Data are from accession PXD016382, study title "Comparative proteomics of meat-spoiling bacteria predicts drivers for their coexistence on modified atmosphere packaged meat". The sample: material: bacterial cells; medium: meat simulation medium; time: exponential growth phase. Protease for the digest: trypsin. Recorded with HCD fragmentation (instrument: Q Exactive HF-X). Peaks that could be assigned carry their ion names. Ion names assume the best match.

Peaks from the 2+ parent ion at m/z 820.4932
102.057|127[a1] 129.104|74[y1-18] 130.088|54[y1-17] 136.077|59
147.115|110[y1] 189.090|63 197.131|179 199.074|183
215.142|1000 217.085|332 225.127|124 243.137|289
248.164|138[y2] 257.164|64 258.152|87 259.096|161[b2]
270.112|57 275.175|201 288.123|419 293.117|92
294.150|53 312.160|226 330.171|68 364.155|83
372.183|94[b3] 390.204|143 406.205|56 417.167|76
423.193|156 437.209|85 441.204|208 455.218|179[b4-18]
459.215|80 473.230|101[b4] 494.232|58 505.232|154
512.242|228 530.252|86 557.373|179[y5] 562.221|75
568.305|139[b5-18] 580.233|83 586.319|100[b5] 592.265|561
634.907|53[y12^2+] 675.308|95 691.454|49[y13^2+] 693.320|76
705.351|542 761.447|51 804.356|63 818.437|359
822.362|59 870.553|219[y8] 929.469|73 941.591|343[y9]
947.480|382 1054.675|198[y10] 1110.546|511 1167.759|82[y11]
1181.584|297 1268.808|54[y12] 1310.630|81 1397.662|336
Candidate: EELTLIAGQKPVITK (prob. 0.99)
Precursor mass error: +9.9 ppm
Explained intensity: 22%
Backbone bonds with an ion: 9 of 14
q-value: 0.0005
Taxon: Brochothrix thermosphacta
Specificity: one end was not made by the enzyme
Stretches of unproven order: G8-K10, P11-I13